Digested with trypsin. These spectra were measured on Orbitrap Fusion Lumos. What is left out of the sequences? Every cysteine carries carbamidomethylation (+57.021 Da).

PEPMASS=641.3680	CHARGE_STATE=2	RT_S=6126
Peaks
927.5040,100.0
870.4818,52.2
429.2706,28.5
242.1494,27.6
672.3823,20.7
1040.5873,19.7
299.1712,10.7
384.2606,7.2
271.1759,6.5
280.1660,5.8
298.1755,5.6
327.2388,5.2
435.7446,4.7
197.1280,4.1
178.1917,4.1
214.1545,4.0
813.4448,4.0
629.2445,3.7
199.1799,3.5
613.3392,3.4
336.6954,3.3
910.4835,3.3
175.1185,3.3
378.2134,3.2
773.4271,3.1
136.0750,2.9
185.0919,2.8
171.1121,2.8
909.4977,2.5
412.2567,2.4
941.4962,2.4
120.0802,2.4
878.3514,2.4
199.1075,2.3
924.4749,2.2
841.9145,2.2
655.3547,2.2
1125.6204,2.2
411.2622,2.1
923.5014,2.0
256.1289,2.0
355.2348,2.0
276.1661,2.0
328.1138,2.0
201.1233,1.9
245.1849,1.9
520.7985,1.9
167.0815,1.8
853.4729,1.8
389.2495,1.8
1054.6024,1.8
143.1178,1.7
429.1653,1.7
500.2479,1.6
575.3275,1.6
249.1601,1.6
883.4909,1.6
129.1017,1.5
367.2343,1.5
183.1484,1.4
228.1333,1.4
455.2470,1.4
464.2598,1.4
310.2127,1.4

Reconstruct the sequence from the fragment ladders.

The neutral mass of the precursor (m/z 641.3680, 2+) is 1280.721 Da.

y series, read from the C-terminus, beginning at water plus a proton (19.018):
y1 175.1185: +156.1007 = R
y2 276.1661: +101.0476 = T
y3 389.2495: +113.0834 = L/I
y4 575.3275: +186.0780 = W
y5 672.3823: +97.0548 = P
y6 773.4271: +101.0448 = T
y7 870.4818: +97.0547 = P
y8 927.5040: +57.0222 = G
y9 1040.5873: +113.0833 = L/I
Subtract the last y ion from the whole peptide (MH+): 241.14 = a gap (could be L/I + Q, in either order)

b ions: N-terminus first, starting mass one proton (1.007):
b? 242.1494: +241.1421 = a gap (could be L/I + Q, in either order)
b? 355.2348: +113.0854 = L/I
b? 412.2567: +57.0219 = G

Together the steps give <gap 241.1421>LGPTPWLTR, with each open stretch written as its mass. Any L could be I.

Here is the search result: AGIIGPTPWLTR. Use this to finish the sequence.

AGI weighs 241.143, for the gap of 241.1421.
The whole peptide comes to 1280.724 Da, against 1280.721 measured.

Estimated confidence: confident
Fragment matches:
175.1185	y1
276.1661	y2
389.2495	y3
575.3275	y4
672.3823	y5
773.4271	y6
870.4818	y7
435.7446	y7++
927.5040	y8
464.2598	y8++
1040.5873	y9
520.7985	y9++
242.1494	b3
355.2348	b4
412.2567	b5
655.3547	y5-NH3
378.2134	y6-H2O++
909.4977	y8-H2O
910.4835	y8-NH3
455.2470	y8-H2O++
214.1545	a3
327.2388	a4
384.2606	a5
143.1178	int. GI-CO
171.1121	int. GI
199.1075	int. PT
256.1289	int. GPT